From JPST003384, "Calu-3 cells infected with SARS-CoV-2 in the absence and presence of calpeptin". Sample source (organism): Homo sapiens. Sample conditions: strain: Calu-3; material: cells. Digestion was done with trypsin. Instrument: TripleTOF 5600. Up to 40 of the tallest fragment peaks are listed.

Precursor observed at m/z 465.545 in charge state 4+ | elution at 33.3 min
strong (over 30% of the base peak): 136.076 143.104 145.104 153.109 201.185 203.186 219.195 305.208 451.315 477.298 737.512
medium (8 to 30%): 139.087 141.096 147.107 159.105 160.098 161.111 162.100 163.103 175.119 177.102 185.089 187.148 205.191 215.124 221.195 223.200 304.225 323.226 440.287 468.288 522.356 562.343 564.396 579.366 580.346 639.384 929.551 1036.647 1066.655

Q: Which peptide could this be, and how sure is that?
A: (+304.21)-K(+304.21)SEIQTLK(+304.21), highly likely

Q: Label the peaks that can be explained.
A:
305.208 whole tag
451.315 y1
468.288 b3-H2O^2
477.298 b3^2
564.396 y2
639.384 b6-H2O^2
737.512 b1
1066.655 b4

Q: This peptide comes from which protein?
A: E3 ubiquitin/ISG15 ligase TRIM25 (TRIM25, Q14258), residues 285 to 292.

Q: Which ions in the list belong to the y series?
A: y1 and y2.

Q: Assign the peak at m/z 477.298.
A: The ion observed at m/z 477.298 is b3^2. It represents the first 3 residues (KSE), charge 2+.